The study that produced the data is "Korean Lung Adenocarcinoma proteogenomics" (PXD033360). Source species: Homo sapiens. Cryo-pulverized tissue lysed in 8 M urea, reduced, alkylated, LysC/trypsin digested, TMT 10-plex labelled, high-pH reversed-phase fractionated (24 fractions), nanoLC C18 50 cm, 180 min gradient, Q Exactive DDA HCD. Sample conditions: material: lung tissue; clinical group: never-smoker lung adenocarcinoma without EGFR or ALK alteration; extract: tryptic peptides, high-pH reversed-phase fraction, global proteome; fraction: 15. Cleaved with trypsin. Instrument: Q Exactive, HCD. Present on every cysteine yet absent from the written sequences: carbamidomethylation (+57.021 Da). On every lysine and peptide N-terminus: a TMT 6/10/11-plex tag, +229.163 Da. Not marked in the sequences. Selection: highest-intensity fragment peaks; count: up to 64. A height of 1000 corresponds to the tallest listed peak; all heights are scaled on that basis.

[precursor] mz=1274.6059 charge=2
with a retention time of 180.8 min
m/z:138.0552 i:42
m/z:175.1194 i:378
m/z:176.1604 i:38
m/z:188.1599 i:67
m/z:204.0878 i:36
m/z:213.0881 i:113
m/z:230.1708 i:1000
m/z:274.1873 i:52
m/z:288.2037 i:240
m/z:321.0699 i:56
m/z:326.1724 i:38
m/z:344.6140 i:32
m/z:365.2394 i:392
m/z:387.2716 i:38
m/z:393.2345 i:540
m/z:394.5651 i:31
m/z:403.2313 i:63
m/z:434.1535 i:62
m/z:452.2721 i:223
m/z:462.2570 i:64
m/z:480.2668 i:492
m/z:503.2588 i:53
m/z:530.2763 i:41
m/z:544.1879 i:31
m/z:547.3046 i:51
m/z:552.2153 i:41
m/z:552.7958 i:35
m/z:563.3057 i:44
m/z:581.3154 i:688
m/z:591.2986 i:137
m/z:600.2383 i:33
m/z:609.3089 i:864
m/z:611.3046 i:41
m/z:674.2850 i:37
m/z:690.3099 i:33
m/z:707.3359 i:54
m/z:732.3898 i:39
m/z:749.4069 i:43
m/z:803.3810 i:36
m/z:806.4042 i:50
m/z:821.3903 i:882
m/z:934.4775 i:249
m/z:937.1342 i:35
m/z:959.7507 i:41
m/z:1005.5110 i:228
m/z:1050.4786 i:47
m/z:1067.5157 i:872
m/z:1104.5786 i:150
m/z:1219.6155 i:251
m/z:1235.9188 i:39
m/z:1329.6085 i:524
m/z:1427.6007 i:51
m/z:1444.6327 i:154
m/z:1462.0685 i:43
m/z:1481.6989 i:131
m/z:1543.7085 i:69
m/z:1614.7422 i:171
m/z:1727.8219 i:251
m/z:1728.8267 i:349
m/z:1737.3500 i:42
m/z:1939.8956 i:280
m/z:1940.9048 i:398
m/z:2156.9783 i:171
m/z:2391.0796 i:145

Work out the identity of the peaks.
175.1194 y1; 213.0881 PD internal; 230.1708 tag ion; 274.1873 y2; 321.0699 CC internal; 326.1724 PDL internal; 365.2394 a1; 387.2716 y3; 393.2345 b1; 434.1535 CCL internal; 452.2721 a2; 462.2570 b2-H2O; 480.2668 b2; 530.2763 y4-NH3; 547.3046 y4; 581.3154 a3; 591.2986 b3-H2O; 609.3089 b3; 611.3046 PDLAVD internal; 690.3099 y5-NH3; 707.3359 y5; 803.3810 b5-H2O; 806.4042 y6; 821.3903 b5; 934.4775 b6; 1005.5110 b7; 1050.4786 y8-NH3; 1067.5157 y8; 1104.5786 b8; 1219.6155 b9; 1329.6085 y10; 1427.6007 y11-NH3; 1444.6327 y11; 1481.6989 b11; 1543.7085 y12; 1614.7422 y13; 1727.8219 y14; 1728.8267 y14 M+1; 1939.8956 y16; 1940.9048 y16 M+1

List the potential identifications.
YSEPDLAVDFDNFVCCLVR
How sure: 0.99

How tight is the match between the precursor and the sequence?
Referenced to the computed m/z of 1274.6061, the error is -0.2 ppm.

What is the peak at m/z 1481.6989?
The peak at m/z 1481.6989 is assigned to b11, which represents the first 11 residues (YSEPDLAVDFD), charge 1+.

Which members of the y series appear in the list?
y1, y2, y3, y4, y5, y6, y8, y10, y11, y12, y13, y14 and y16.

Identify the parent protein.
Calpain-1 catalytic subunit (CAPN1, P07384), residues 663 to 681.